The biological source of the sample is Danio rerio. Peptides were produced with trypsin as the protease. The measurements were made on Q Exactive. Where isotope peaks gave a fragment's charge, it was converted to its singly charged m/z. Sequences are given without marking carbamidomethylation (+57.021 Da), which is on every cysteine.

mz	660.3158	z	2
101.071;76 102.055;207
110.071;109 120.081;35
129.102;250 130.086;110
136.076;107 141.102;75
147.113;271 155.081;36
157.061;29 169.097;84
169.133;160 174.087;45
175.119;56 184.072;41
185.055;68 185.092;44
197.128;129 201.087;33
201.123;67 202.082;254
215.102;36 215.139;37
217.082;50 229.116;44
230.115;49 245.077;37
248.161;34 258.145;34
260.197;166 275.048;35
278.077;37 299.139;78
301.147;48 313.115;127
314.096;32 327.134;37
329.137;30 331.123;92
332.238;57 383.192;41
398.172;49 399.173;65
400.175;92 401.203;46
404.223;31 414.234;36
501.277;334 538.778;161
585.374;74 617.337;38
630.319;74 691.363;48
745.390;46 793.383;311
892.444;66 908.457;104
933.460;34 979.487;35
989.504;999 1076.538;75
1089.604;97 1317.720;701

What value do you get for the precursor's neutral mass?
Take the m/z, subtract 1.00728, multiply what remains by 2, and you get 1318.617 Da.

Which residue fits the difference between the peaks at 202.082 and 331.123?
The gap equals 129.041 and corresponds to glutamate (E), which has a residue mass of 129.043.

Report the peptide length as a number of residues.
12 residues in total.

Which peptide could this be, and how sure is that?
NSEPVYEPATGR (prob. 99%)

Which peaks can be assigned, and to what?
- imm. E, 102.055
- imm. Y, 136.076
- a2, 174.087
- y1, 175.119
- b2-H2O, 184.072
- b2-NH3, 185.055
- b2, 202.082
- internal ATG, 230.115
- b3-H2O, 313.115
- b3-NH3, 314.096
- b3, 331.123
- y4, 404.223
- y5, 501.277
- y6, 630.319
- y7, 793.383
- y8, 892.444
- y9, 989.504

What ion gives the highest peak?
Ion: y9. m/z: 989.504. Corresponds to the last 9 residues (PVYEPATGR), charge 1+.

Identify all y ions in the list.
y1, y4, y5, y6, y7, y8 and y9.

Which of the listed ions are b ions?
b2 and b3.

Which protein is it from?
4-trimethylaminobutyraldehyde dehydrogenase A (aldh9a1a, Q7ZVB2), residues 41 to 52; the same sequence is also encoded elsewhere (other genes: 1).